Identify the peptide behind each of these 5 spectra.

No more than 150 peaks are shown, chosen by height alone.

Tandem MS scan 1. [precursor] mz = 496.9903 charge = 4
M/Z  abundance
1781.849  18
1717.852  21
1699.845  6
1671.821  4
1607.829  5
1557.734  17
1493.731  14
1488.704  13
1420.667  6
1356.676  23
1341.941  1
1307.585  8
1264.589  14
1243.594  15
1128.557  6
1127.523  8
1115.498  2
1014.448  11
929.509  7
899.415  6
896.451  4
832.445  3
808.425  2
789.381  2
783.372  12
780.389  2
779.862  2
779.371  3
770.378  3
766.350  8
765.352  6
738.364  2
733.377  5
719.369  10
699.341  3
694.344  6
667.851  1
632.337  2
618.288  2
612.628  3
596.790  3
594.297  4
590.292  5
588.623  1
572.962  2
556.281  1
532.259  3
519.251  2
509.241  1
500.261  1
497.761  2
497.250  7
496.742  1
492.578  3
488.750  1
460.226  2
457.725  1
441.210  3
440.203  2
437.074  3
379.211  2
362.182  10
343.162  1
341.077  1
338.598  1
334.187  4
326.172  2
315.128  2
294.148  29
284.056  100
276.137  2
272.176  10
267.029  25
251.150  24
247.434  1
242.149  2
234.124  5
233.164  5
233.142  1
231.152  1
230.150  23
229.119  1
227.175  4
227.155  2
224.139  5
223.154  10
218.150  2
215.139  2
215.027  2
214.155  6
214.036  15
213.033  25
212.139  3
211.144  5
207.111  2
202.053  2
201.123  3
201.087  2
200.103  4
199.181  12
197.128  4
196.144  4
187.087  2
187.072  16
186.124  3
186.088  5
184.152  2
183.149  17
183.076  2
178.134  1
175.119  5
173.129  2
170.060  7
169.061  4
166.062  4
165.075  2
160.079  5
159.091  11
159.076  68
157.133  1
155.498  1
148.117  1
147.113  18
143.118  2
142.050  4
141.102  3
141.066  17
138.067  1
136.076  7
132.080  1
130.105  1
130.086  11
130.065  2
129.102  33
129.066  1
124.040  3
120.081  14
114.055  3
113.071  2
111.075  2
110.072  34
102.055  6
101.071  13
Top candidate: DAQLHLDEAIRGQEDM[Oxidation]K
ID confidence: 99%
Assigned peaks: 159.08 = a2 | 110.07 = H immonium | 129.10 = y1-H2O | 294.15 = y2 | 1356.68 = y12-CH4SO | 230.15 = y2-CH4SO | 147.11 = y1 | 1781.85 = y15-NH3 | 1557.73 = y13 | 187.07 = b2 | 1243.59 = y11-CH4SO | 1493.73 = y13-CH4SO | 101.07 = Q immonium | 130.09 = y1-NH3 | 1307.59 = y11 | 1420.67 = y12 | 1128.56 = y10-CH4SO | 102.06 = E immonium | 160.08 = a2 M+1 | 169.06 = b2-H2O | 779.37 = y13²⁺ | 532.26 = y9²⁺ | 596.79 = y10²⁺ | 440.20 = y7²⁺ | 111.08 = H immonium M+1 | 276.14 = y2-H2O | 379.21 = int QLH | 315.13 = b3 | 500.26 = y9-CH4SO²⁺ | 231.15 = y2-CH4SO M+1 | 148.12 = y1 M+1 | 130.11 = y1-H2O M+1

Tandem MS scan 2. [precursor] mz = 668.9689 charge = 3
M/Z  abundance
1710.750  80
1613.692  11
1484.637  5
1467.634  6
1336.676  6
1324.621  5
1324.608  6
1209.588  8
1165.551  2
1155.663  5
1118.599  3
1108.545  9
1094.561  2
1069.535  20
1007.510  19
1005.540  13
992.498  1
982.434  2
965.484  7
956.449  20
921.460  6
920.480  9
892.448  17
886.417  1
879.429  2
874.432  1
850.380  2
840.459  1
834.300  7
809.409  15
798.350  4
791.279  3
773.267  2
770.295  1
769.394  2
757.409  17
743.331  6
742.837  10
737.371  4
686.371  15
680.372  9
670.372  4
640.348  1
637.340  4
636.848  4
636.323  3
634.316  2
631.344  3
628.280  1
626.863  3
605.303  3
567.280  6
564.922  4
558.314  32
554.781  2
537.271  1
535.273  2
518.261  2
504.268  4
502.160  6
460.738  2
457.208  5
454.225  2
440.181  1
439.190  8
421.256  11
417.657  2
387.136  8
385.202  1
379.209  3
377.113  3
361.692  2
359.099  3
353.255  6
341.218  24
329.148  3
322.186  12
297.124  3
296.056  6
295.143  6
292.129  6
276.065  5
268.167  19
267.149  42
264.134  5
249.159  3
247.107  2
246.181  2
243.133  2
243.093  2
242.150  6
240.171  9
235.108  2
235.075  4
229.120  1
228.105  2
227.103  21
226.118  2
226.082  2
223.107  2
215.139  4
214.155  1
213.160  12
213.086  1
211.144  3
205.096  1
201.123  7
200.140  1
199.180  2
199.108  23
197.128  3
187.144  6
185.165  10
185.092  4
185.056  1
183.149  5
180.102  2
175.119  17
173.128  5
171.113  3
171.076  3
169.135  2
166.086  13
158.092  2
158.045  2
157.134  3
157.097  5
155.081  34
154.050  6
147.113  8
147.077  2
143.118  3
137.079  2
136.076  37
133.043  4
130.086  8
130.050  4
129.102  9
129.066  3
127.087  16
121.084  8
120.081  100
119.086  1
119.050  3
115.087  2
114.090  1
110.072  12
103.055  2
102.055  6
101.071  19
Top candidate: FFPEC[Carbamidomethyl]DTTSYAQHVFR
ID confidence: 99%
Assigned peaks: 120.08 = F immonium | 1710.75 = y14 | 267.15 = a2 | 136.08 = Y immonium | 558.31 = y4 | 199.11 = int PE-CO | 227.10 = int PE | 101.07 = Q immonium | 1007.51 = y8 | 175.12 = y1 | 757.41 = y6 | 686.37 = y5 | 322.19 = y2 | 110.07 = H immonium | 1613.69 = y13 | 421.26 = y3 | 742.84 = y12²⁺ | 1108.55 = y9 | 920.48 = y7 | 1209.59 = y10 | 121.08 = F immonium M+1 | 502.16 = int PEC[Carbamidomethyl]D | 1467.63 = y12-NH3 | 295.14 = b2 | 102.06 = E immonium | 276.07 = int C[Carbamidomethyl]D | 1324.62 = y11 | 1484.64 = y12 | 798.35 = y13-H2O²⁺ | 133.04 = C(cam) immonium | 379.21 = y6²⁺ | 605.30 = y10²⁺ | 359.10 = int C[Carbamidomethyl]DT-H2O | 377.11 = int C[Carbamidomethyl]DT | 460.74 = y7²⁺ | 137.08 = Y immonium M+1 | 158.09 = y1-NH3 | 235.11 = int YA | 228.11 = int PE M+1 | 554.78 = y9²⁺

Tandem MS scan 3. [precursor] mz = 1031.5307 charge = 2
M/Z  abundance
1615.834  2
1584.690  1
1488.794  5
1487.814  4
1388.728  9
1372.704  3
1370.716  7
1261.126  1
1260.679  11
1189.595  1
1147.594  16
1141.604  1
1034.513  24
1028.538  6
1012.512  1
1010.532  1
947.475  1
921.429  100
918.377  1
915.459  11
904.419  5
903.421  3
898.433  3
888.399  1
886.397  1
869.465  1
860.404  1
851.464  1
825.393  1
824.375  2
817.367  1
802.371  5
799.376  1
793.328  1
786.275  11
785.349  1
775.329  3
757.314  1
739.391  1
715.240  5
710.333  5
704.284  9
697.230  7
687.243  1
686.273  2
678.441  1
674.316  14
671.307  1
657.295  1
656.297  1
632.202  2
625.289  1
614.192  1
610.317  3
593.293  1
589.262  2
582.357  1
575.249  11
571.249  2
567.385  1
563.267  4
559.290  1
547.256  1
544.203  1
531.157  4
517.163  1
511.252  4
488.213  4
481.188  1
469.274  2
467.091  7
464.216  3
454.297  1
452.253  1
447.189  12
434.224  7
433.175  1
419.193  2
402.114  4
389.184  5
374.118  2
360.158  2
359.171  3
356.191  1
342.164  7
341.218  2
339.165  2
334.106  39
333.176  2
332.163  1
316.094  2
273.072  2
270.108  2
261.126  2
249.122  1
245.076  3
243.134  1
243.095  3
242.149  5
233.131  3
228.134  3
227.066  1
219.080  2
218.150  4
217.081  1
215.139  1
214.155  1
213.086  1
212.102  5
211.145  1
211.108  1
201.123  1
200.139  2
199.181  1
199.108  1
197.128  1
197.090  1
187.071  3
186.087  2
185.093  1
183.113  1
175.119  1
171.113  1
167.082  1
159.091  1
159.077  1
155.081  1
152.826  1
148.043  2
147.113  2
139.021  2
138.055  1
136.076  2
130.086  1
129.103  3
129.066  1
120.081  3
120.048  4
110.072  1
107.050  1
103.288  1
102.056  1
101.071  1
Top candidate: DAM[Oxidation]LQVQLLIPNFETDAK
ID confidence: 99%
Assigned peaks: 921.43 = y8 | 334.11 = b3 | 1034.51 = y9 | 1147.59 = y10 | 674.32 = b6 | 447.19 = b4 | 575.25 = b5 | 1260.68 = y11 | 915.46 = b8 | 704.28 = int PNFETD | 1388.73 = y12 | 434.22 = y4 | 1370.72 = y12-H2O | 1028.54 = b9 | 212.10 = int PN | 710.33 = y6 | 389.18 = int M[Oxidation]LQ | 242.15 = int LQ | 802.37 = b7 | 563.27 = y5 | 1487.81 = y13 | 511.25 = b5-CH4SO | 488.21 = int PNFE | 218.15 = y2 | 120.08 = F immonium | 903.42 = y8-H2O | 898.43 = b8-NH3 | 129.10 = y1-H2O | 610.32 = b6-CH4SO | 228.13 = int QV | 233.13 = int M[Oxidation]L-CO | 359.17 = int PNF | 187.07 = b2 | 333.18 = y3 | 147.11 = y1 | 341.22 = int LQV | 261.13 = int M[Oxidation]L | 219.08 = int AM[Oxidation] | 270.11 = b3-CH4SO | 824.38 = y7 | 469.27 = int LQVQ | 316.09 = b3-H2O | 419.19 = a4 | 200.14 = y2-H2O | 589.26 = int PNFET | 657.30 = b6-NH3 | 356.19 = int QVQ | 785.35 = b7-NH3 | 201.12 = y2-NH3 | 101.07 = Q immonium | 332.16 = int AM[Oxidation]L | 547.26 = a5 | 211.15 = int IP | 102.06 = E immonium | 217.08 = int TD | 1010.53 = b9-H2O | 851.46 = b8-CH4SO | 130.09 = y1-NH3 | 159.08 = a2 | 214.16 = int LQ-CO

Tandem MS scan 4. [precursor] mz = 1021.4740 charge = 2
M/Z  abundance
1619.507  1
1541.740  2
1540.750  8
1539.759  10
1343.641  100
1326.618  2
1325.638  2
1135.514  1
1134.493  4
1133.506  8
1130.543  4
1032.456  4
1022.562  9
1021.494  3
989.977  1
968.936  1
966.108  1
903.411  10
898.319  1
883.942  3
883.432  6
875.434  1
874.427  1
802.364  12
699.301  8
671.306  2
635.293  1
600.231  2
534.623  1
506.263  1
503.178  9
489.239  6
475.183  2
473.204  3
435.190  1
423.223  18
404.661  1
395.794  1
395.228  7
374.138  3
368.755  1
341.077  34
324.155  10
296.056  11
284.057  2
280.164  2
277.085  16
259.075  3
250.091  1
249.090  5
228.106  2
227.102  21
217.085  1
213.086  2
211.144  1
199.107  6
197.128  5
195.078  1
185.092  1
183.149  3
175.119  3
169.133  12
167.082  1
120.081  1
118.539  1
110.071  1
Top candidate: M[Oxidation]EPEPVPITETPTDENAR
ID confidence: 99%
Assigned peaks: 1343.64 = y12 | 227.10 = int EP | 423.22 = int PEPV | 277.09 = b2 | 169.13 = int PV-CO | 802.36 = y7 | 903.41 = y8 | 1539.76 = y14 | 324.16 = int PEP | 503.18 = b4 | 1133.51 = y10 | 1540.75 = y14 M+1 | 699.30 = b6 | 199.11 = int TP | 489.24 = y4 | 883.43 = y16²⁺ | 249.09 = a2 | 197.13 = int PV | 1032.46 = y9 | 374.14 = b3 | 183.15 = int PI-CO | 175.12 = y1 | 259.08 = b2-H2O | 671.31 = a6 | 213.09 = b2-CH4SO | 600.23 = b5 | 1326.62 = y12-NH3 | 475.18 = a4 | 228.11 = int EP M+1 | 1325.64 = y12-H2O | 250.09 = a2 M+1 | 874.43 = y16-H2O²⁺ | 211.14 = int PI

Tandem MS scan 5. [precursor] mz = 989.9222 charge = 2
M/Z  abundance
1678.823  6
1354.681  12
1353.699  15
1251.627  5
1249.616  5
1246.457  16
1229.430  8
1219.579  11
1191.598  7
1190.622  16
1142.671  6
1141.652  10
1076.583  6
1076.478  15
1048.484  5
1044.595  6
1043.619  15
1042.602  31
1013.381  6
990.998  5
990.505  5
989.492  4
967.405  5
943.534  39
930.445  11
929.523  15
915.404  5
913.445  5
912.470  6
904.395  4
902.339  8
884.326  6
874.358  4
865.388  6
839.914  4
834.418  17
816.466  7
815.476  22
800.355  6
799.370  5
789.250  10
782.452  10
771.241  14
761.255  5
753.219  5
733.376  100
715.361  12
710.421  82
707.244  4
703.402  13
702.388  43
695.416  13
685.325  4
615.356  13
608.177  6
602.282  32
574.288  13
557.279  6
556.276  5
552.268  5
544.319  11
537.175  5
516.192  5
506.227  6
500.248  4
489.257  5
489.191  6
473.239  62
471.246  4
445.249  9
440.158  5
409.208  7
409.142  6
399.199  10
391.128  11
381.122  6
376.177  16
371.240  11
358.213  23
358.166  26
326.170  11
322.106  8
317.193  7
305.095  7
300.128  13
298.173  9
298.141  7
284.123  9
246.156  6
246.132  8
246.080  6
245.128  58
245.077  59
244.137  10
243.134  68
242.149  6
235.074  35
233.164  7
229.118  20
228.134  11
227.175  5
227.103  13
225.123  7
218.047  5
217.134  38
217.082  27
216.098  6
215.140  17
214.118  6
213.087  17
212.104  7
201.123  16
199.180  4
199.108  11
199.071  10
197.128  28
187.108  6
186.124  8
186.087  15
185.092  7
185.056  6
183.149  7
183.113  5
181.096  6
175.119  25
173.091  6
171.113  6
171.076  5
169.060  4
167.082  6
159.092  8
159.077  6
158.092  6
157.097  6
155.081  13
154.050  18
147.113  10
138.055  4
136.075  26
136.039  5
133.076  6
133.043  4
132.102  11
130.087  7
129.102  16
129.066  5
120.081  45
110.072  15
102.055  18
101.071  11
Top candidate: SM[Oxidation]SSC[Carbamidomethyl]GYLENTPFLDEL
ID confidence: 99%
Assigned peaks: 733.38 = y6 | 243.13 = y2-H2O | 473.24 = int PFLD | 120.08 = F immonium | 235.07 = b2 | 602.28 = int PFLDE | 136.08 = Y immonium | 358.17 = y3-H2O | 358.21 = int PFL | 102.06 = E immonium | 834.42 = y7 | 1246.46 = b11 | 376.18 = y3 | 771.24 = b7-H2O | 715.36 = y6-H2O | 930.45 = y8-H2O | 391.13 = b4-H2O | 132.10 = y1 | 789.25 = b7 | 244.14 = y2-H2O M+1 | 1229.43 = b11-NH3 | 322.11 = b3 | 902.34 = b8 | 381.12 = int C[Carbamidomethyl]GY | 409.14 = b4 | 1013.38 = b9-H2O | 608.18 = b6-H2O | 884.33 = b8-H2O | 761.26 = a7 | 171.08 = b2-CH4SO | 489.26 = y4 | 133.04 = C(cam) immonium | 471.25 = y4-H2O

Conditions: The sample material stems from Danio rerio. Experimental condition: material: larval heads. Proteins were proteolysed with trypsin. The instrument used was Q Exactive. Processing: isotope clusters collapsed and converted to charge 1; other peaks left as measured.